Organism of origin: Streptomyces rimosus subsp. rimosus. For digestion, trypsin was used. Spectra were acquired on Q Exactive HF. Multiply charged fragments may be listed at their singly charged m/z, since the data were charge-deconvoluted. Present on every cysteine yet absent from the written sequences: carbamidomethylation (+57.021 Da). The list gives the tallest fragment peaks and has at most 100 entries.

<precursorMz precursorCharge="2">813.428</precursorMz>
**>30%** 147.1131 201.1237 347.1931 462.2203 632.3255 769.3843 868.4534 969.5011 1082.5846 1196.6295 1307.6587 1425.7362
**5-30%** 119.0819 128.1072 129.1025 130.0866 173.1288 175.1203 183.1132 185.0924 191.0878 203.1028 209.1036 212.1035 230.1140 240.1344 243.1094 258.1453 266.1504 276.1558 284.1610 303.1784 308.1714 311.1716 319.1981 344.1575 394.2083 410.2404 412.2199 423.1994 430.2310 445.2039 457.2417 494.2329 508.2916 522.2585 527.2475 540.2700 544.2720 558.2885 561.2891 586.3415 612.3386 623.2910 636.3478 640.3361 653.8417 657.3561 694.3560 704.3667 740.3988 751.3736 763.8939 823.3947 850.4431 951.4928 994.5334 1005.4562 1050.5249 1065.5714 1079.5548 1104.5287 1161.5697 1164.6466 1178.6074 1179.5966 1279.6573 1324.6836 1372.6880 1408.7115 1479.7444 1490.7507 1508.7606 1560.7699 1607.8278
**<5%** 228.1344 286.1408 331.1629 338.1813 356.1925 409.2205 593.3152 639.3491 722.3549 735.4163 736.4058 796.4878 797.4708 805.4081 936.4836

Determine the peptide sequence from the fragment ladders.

The uncharged mass of the precursor at m/z 813.428 (2+) is 1624.841 Da.

Starting from water plus a proton (19.018), the y series reads from the C-terminus:
y1 147.1131: +128.0953 = K
y2 276.1558: +129.0427 = E
y3 347.1931: +71.0373 = A
y4 462.2203: +115.0272 = D
y5 561.2891: +99.0688 = V
y6 632.3255: +71.0364 = A
y7 769.3843: +137.0588 = H
y8 868.4534: +99.0691 = V
y9 969.5011: +101.0477 = T
y10 1082.5846: +113.0835 = L/I
y11 1196.6295: +114.0449 = N
y12 1324.6836: +128.0541 = Q
y13 1425.7362: +101.0526 = T
Delta (MH+ - last y): 200.11 = a gap consistent with L/I + S, or T + V

b ladder, read from the N-terminal end, beginning with a proton (1.007):
b2 201.1237: +200.1164 = a gap consistent with L/I + S, or T + V
b4 430.2310: +229.1073 = a gap consistent with Q + T
b5 544.2720: +114.0410 = N
b6 657.3561: +113.0841 = L/I
b(n) 994.5334: +337.1773 = an open gap
b(n) 1065.5714: +71.0380 = A
b(n) 1164.6466: +99.0752 = V
b(n) 1279.6573: +115.0107 = D
b(n) 1479.7444: +200.0871 = a gap consistent with A + E
What is left from the last b ion to MH+ less water: 128.09 = K

Together the steps give <200.1164>TQNLTVHAVDAEK, with each open stretch written as its mass. Leu and Ile weigh the same, so both are written L.

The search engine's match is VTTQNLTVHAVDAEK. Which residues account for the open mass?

200.1164 Da is VT, whose residues add up to 200.116.
The peptide's calculated mass is 1624.842 Da.

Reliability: 99%
Explained peaks: 129.1025: y1-H2O, 130.0866: y1-NH3, 147.1131: y1, 173.1288: a2, 183.1132: b2-H2O, 185.0924: int TT-H2O, 201.1237: b2, 203.1028: int TT, 209.1036: int HA, 212.1035: int TQ-H2O, 228.1344: int NL, 230.1140: int TQ, 243.1094: int QN, 258.1453: y2-H2O, 276.1558: y2, 284.1610: b3-H2O, 286.1408: int AVD, 308.1714: int VHA, 331.1629: int TTQ, 338.1813: int TVH, 344.1575: int TQN, 347.1931: y3, 356.1925: int QNL, 409.2205: int TVHA, 412.2199: b4-H2O, 423.1994: int HAVD, 430.2310: b4, 445.2039: int TTQN, 457.2417: int TQNL, 462.2203: y4, 527.2475: b5-NH3, 544.2720: b5, 561.2891: y5, 632.3255: y6, 639.3491: b6-H2O, 640.3361: b12++, 653.8417: y12-H2O++, 657.3561: b6, 704.3667: y13-H2O++, 740.3988: b7-H2O, 751.3736: y7-H2O, 763.8939: y14++, 769.3843: y7, 850.4431: y8-H2O, 868.4534: y8, 951.4928: y9-H2O, 969.5011: y9, 994.5334: b9, 1065.5714: b10, 1082.5846: y10, 1164.6466: b11, 1178.6074: y11-H2O, 1179.5966: y11-NH3, 1196.6295: y11, 1279.6573: b12, 1307.6587: y12-NH3, 1324.6836: y12, 1408.7115: y13-NH3, 1425.7362: y13, 1479.7444: b14, 1508.7606: y14-H2O